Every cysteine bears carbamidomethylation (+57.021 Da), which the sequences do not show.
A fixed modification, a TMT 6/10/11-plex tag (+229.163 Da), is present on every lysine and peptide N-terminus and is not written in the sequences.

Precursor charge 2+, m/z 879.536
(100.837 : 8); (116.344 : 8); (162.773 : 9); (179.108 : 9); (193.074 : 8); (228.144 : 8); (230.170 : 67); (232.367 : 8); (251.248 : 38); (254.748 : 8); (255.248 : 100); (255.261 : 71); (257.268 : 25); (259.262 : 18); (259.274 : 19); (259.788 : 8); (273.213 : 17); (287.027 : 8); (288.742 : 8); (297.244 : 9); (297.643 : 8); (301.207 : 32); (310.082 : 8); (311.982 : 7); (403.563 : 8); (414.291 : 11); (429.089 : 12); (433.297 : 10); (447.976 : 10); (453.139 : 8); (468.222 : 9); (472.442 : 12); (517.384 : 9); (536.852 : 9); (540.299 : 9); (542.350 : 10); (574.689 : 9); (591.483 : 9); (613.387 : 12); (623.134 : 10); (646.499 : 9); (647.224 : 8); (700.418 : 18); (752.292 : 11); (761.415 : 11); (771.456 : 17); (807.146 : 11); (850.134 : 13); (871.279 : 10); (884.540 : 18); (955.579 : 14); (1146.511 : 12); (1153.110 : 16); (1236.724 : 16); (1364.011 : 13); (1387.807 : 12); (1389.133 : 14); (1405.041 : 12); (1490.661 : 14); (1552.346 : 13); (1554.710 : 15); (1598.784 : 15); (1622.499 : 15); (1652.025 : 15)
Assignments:
- cleaved tag, 230.170
- b1, 301.207
- b7, 884.540
- b5, 700.418
- a1, 273.213
- b6, 771.456
- b8, 955.579
- b4, 613.387
- b2, 414.291
- y2, 433.297
- b3, 542.350
Plausible peptides:
* ALQASALAAWLGK	firm, 99%
Elemental formula: C76[13C]8H138N18[15N]2O20 | Monoisotopic mass: 1757.0605 Da | Bond coverage: 9 of 12 | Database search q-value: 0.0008 | Precursor neutral mass: 1757.057 Da | Residues the ladder does not order: A9-L11, G12-K13

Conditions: Source species: Cyprinodon variegatus. Experimental condition: run type: fraction series; material: liver; sex: male; TMT mix: 5 ethinyl estradiol 100 ng/L pools and 5 solvent control (DMSO) pools; time: 7 days exposure. Proteins were proteolysed with trypsin. Tandem mass spectra were obtained on LTQ Orbitrap Elite.